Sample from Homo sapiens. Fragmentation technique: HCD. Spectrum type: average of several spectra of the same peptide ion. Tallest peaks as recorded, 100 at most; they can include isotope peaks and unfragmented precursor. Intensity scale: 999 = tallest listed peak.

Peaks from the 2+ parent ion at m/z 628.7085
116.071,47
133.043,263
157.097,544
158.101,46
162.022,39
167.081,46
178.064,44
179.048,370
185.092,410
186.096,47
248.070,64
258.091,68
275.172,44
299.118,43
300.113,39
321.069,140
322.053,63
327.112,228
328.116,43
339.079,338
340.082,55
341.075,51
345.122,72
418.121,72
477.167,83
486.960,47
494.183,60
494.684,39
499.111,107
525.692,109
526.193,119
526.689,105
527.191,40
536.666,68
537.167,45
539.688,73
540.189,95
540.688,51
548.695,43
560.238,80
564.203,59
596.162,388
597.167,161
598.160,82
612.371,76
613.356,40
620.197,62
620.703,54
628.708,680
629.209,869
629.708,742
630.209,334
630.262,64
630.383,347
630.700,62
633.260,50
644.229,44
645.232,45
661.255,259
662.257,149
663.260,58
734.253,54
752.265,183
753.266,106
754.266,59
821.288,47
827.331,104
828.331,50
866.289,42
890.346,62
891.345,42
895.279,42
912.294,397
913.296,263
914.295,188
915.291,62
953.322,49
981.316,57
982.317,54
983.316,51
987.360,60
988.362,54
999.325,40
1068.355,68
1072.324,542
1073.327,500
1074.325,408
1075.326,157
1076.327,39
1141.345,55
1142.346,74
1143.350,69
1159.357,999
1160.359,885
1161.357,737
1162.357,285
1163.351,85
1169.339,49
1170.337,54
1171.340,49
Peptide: PSC[+57.0215]C[+57.0215]RPC[+57.0215]C[+57.0215]C[+57.0215] (confident)
Modified residues: carbamidomethylation on C3, carbamidomethylation on C4, carbamidomethylation on C7, carbamidomethylation on C8 and carbamidomethylation on C9
Molecular formula: C44H73N17O16S5
Calculated mass: 1255.4025 Da
Intensity explained: 83%
Protein: Keratin-associated protein 4-7 (KRTAP4-7, Q9BYR0)
Residues: 112-120
Taxon: Homo sapiens
Order not fixed by the main ion series: none
Identified fragments:
| m/z | ion |
|---|---|
| 133.04 | imm C(cam) |
| 157.10 | a(2) |
| 158.10 | a(2) isotope |
| 167.08 | b(2)-H2O |
| 179.05 | y(1) |
| 185.09 | b(2) |
| 186.10 | b(2) isotope |
| 248.07 | internal-SC[+57.0215] |
| 258.09 | internal-PC[+57.0215] |
| 321.07 | y(2)-H2O |
| 327.11 | b(3)-H2O |
| 328.12 | b(3)-H2O isotope |
| 339.08 | y(2) |
| 340.08 | y(2) isotope |
| 345.12 | b(3) |
| 418.12 | internal-PC[+57.0215]C[+57.0215] |
| 477.17 | internal-C[+57.0215]C[+57.0215]R |
| 499.11 | y(3) |
| 536.67 | y(7)^2 |
| 537.17 | y(7)^2 isotope |
| 539.69 | b(8)^2 |
| 540.19 | b(8)^2 isotope |
| 540.69 | b(8)^2 2nd isotope |
| 564.20 | internal-SC[+57.0215]C[+57.0215]R |
| 596.16 | y(4) |
| 597.17 | y(4) isotope |
| 598.16 | y(4) 2nd isotope |
| 620.20 | precursor-NH3^2 |
| 620.70 | precursor-NH3^2 isotope |
| 628.71 | precursor^2 |
| 629.21 | precursor^2 isotope |
| 629.71 | precursor^2 2nd isotope |
| 630.21 | precursor^2 3rd isotope |
| 633.26 | a(5) |
| 644.23 | b(5)-NH3 |
| 661.26 | b(5) |
| 662.26 | b(5) isotope |
| 663.26 | b(5) 2nd isotope |
| 752.27 | y(5) |
| 753.27 | y(5) isotope |
| 754.27 | y(5) 2nd isotope |
| 912.29 | y(6) |
| 913.30 | y(6) isotope |
| 914.30 | y(6) 2nd isotope |
| 915.29 | y(6) 3rd isotope |
| 1072.32 | y(7) |
| 1073.33 | y(7) isotope |
| 1074.33 | y(7) 2nd isotope |
| 1075.33 | y(7) 3rd isotope |
| 1141.35 | y(8)-H2O |
| 1142.35 | y(8)-H2O isotope |
| 1143.35 | y(8)-H2O 2nd isotope |
| 1159.36 | y(8) |
| 1160.36 | y(8) isotope |
| 1161.36 | y(8) 2nd isotope |
| 1162.36 | y(8) 3rd isotope |